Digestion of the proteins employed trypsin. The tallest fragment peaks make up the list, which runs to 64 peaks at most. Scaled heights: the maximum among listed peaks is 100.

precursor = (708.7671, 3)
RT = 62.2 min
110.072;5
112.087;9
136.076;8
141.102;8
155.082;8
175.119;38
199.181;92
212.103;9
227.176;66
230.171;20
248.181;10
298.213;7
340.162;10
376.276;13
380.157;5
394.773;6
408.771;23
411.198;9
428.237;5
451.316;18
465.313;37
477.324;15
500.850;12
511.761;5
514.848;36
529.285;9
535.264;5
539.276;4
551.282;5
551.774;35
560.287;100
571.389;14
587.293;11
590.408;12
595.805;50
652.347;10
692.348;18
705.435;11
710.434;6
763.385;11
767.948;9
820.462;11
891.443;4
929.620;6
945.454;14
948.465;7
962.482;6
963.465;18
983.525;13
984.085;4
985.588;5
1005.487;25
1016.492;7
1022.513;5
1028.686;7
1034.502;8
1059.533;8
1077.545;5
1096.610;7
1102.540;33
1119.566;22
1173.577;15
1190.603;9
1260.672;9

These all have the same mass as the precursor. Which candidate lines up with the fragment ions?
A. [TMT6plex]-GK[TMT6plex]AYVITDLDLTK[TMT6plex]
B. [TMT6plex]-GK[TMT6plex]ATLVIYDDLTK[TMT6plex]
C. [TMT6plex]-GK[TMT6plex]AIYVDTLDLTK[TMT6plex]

Answer B: [TMT6plex]-GK[TMT6plex]ATLVIYDDLTK[TMT6plex]. For the b and y ions, the match counts are 6 for A, 15 for B and 6 for C.

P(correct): 99%
What each peak is:
465.313 → b5++
514.848 → b6++
408.771 → b4++
230.171 → tag ion
477.324 → y2
571.389 → b7++
983.525 → y6
376.276 → y1
590.408 → y3
820.462 → y5
705.435 → y4
767.948 → b10++
136.076 → imm. Y
1028.686 → b6
1096.610 → y7
929.620 → b5
710.434 → b9++